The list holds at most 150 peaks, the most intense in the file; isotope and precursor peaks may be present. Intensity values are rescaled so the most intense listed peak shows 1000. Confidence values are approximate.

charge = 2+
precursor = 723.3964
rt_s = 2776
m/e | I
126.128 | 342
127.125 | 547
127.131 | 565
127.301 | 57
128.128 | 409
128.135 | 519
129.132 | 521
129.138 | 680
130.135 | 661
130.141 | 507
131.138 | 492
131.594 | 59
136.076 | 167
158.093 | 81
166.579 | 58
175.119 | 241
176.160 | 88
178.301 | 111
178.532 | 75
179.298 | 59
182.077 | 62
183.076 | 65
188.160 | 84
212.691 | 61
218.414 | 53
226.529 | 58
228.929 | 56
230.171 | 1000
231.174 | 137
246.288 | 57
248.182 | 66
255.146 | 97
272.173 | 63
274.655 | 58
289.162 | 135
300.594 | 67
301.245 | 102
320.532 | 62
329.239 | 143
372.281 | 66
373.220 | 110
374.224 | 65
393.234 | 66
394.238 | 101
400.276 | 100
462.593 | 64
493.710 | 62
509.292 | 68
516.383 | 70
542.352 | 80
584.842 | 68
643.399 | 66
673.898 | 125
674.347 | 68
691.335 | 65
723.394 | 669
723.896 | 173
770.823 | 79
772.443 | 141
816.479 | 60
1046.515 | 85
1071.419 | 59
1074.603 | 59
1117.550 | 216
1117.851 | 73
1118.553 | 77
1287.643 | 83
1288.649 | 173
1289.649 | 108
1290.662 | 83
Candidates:
1. (+229.16)-VAAATEATETPR	firm, 99%
PTMs: a TMT 6/10/11-plex tag on the N-terminus | Explained intensity: 74% | Bond coverage: 8 of 11 | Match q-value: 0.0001 | Protein: Armadillo repeat-containing X-linked protein 2 (Armcx2, Q6A058) | Location: 362-373 | Organism: Mus musculus | Precursor neutral mass: 1444.778 Da
Labelled peaks: 230.171: whole tag | 129.138: reporter ion | 723.394: parent++ | 130.135: reporter ion | 127.131: reporter ion | 127.125: reporter ion | 129.132: reporter ion | 128.135: reporter ion | 130.141: reporter ion | 131.138: reporter ion | 128.128: reporter ion | 126.128: reporter ion | 175.119: y1 | 1117.550: y11 | 723.896: parent++ 13C | 329.239: b1 | 772.443: b6 | 231.174: whole tag 13C | 373.220: y3 | 301.245: a1 | 400.276: b2 | 255.146: y2-NH3 | 1046.515: y10 | 158.093: y1-NH3 | 542.352: b4 | 1118.553: y11 13C | 674.347: y6 | 372.281: a2 | 643.399: b5 | 272.173: y2

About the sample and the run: Biological source: Mus musculus. The sample: material: spinal cord, Triton X-100 insoluble fraction; extract: 0.5% Triton X-100 insoluble fraction. Peptides were produced with trypsin as the protease. The measurements were made on Orbitrap Fusion Lumos.